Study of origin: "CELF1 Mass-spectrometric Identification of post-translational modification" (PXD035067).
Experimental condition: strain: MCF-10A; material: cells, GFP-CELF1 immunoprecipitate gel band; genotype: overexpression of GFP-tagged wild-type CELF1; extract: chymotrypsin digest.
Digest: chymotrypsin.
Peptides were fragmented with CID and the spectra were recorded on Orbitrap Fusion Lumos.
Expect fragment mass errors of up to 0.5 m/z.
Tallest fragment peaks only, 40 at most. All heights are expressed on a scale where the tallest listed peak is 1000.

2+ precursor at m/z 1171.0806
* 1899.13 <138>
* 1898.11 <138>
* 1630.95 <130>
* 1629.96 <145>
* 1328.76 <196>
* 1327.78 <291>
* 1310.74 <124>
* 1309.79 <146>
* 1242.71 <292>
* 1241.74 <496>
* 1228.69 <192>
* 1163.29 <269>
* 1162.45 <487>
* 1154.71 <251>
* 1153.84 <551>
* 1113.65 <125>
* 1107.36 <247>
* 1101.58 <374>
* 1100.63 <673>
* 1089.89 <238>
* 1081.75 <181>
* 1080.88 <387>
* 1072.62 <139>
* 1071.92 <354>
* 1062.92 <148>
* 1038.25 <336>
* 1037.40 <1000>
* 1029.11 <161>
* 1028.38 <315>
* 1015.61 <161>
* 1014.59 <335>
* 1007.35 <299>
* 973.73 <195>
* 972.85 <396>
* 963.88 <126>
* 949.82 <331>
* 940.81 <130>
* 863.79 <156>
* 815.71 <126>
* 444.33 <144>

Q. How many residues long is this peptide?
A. The peptide is 20 residues long.

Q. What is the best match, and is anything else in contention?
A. KAEDEKQRDKVSSKNSLESY (secure, 99%)

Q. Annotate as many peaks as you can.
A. y9 1014.59, y10 1113.65, y11 1241.74, y16 1898.11, y16 2+ 949.82, y17 2+ 1007.35, y18 2+ 1071.92, y19 2+ 1107.36, b4 444.33, b9 1100.63, b10 1228.69, b11 1327.78, b14 1629.96, b14 2+ 815.71, b17 2+ 972.85, b18 2+ 1037.40, b19 2+ 1080.88, b11-H2O 1309.79, a9 1072.62, parent-H2O 2+ 1162.45, y9 M+1 1015.61, b9 M+1 1101.58, y11 M+1 1242.71, b11 M+1 1328.76, b14 M+1 1630.95, y16 M+1 1899.13